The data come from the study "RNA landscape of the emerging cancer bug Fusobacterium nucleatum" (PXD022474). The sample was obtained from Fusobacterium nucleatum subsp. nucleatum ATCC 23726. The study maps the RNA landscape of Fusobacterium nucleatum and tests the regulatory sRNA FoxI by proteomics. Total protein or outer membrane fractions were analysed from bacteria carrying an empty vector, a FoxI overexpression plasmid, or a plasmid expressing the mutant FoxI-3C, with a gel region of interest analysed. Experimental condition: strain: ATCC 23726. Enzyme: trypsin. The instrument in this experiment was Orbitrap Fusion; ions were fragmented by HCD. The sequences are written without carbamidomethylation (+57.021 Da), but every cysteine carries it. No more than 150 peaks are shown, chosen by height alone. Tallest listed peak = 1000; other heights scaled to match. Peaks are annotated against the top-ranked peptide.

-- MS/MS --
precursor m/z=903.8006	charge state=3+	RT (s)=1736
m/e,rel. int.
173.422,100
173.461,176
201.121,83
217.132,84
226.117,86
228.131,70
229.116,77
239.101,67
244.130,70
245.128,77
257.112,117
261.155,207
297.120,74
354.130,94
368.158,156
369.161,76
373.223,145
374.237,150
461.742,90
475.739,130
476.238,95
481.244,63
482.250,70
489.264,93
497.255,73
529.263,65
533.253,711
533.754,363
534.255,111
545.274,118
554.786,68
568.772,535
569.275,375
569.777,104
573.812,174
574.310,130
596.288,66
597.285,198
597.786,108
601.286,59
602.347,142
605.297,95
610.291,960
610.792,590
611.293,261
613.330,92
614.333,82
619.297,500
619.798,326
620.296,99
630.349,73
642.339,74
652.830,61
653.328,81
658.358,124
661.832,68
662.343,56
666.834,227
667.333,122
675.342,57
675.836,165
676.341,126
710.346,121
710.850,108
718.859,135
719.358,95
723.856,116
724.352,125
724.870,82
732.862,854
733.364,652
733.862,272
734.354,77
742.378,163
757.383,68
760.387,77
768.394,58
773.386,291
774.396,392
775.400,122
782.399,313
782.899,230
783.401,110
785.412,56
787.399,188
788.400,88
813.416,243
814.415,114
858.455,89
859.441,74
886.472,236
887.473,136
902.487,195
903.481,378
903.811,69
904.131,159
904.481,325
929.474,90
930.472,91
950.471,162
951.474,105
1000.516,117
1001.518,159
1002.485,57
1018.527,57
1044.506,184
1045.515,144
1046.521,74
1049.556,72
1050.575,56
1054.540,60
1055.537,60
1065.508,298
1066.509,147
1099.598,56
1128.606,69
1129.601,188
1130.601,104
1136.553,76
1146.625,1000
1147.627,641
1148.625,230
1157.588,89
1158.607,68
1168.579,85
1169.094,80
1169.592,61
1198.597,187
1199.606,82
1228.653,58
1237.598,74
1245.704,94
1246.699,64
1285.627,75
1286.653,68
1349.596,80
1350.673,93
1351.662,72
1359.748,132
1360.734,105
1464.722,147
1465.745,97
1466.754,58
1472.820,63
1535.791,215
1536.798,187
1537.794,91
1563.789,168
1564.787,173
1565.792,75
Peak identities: y2 +NK = 261.155, y3 +L = 374.237, y4 +D = 489.264, y5 +I = 602.347, y7 +GD = 774.396, y9 +FK = 1049.556, y10 +P = 1146.625, y10^2+ = 573.812, y11 +V = 1245.704, y12 +N = 1359.748, y13 +L = 1472.820, b2 +DI = 229.116, b5 +IRD = 613.330, b6 +E = 742.378, b7 +A = 813.416, b8 +H = 950.471, b8^2+ = 475.739, b9 +D = 1065.508, b9^2+ = 533.253, b10 +A = 1136.553, b10^2+ = 568.772, b11 +T = 1237.598, b11^2+ = 619.297, b12 +L = 1350.673, b12^2+ = 675.836, b13 +N = 1464.722, b13^2+ = 732.862, b14 +V = 1563.789, b14^2+ = 782.399, b19^2+ = 1054.540, b21^2+ +ID = 1168.579, y2-NH3 = 244.130, y7-NH3 = 757.383, y10-H2O = 1128.606, y10-NH3 = 1129.601, y11-NH3 = 1228.653, b6-H2O = 724.352, b11-H2O^2+ = 610.291, b12-H2O^2+ = 666.834, b13-H2O^2+ = 723.856, b14-H2O^2+ = 773.386, a2 = 201.121, a14 = 1535.791, internal PF = 245.128, internal PFK = 373.223, internal PFKGD = 545.274, internal PFKGDI = 658.358, b8^2+ isotope = 476.238, b9^2+ isotope = 533.754, b9^2+ 2nd isotope = 534.255, b10^2+ isotope = 569.275, b10^2+ 2nd isotope = 569.777, y10^2+ isotope = 574.310, b11-H2O^2+ isotope = 610.792, b11-H2O^2+ 2nd isotope = 611.293, b11^2+ isotope = 619.798, b11^2+ 2nd isotope = 620.296, b12-H2O^2+ isotope = 667.333, b12^2+ isotope = 676.341, b13^2+ isotope = 733.364, b13^2+ 2nd isotope = 733.862, y7 isotope = 775.400, b14^2+ isotope = 782.899, b14^2+ 2nd isotope = 783.401, b7 isotope = 814.415, b8 isotope = 951.474, b9 isotope = 1066.509, y10-NH3 isotope = 1130.601, y10 isotope = 1147.627, y10 2nd isotope = 1148.625, y11 isotope = 1246.699, a14 isotope = 1536.798, a14 2nd isotope = 1537.794, b14 isotope = 1564.787, b14 2nd isotope = 1565.792
Best candidate: DIIRDEAHDATLNVPFKGDIDLNK
Probability: 0.99
Molecular formula: C118H189N33O40
Monoisotopic mass: 2708.3770 Da
Share of listed intensity explained: 68%
Bonds covered: 17 of 23
Source protein: Tyrosine phenol-lyase (tpl, Q8RHM6)
Species: Fusobacterium nucleatum
Order not fixed by the main ion series: D1-I2, I3-D5, F16-K17, G18-D19, N23-K24